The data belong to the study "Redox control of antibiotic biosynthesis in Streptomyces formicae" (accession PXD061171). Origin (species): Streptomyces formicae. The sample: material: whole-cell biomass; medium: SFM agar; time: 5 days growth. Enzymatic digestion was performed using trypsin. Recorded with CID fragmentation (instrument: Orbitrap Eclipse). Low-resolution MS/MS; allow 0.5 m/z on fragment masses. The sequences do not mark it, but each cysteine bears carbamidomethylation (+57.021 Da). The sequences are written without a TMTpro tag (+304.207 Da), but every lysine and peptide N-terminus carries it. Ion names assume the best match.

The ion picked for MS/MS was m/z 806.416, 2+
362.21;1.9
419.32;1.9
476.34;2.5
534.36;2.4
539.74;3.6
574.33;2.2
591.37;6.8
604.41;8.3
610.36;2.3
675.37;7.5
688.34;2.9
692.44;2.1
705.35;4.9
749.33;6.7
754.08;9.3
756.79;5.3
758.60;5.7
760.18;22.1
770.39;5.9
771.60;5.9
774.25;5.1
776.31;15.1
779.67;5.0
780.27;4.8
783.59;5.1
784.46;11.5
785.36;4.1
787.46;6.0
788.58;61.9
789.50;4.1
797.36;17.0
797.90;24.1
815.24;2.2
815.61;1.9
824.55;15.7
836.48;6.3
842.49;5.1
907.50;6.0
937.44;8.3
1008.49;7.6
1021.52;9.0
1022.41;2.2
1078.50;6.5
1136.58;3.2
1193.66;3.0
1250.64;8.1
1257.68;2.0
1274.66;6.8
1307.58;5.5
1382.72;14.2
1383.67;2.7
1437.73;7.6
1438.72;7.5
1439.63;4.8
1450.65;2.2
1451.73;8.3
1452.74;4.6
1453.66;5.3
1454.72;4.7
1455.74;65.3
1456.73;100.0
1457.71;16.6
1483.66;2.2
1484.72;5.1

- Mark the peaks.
  362.21: b1
476.34: b3
534.36: y4
574.33: y5-NH3
591.37: y5
604.41: b4
675.37: b5
688.34: y6-NH3
705.35: y6
776.31: b6
797.36: p-H2O++
836.48: y7
907.50: b7
937.44: y8
1008.49: y9
1021.52: b8
1022.41: b8 M+1
1078.50: b9
1136.58: y10
1193.66: y11
1250.64: y12
1257.68: b11-NH3
1274.66: b11
1437.73: b12
1438.72: b12 M+1

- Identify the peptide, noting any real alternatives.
  GGGQATMNGPVYR
Estimated confidence: near certain, 99%

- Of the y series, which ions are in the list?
  y4, y5, y6, y7, y8, y9, y10, y11 and y12.

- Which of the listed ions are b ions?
  b1, b3, b4, b5, b6, b7, b8, b9, b11 and b12.

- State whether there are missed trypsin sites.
  Zero missed sites.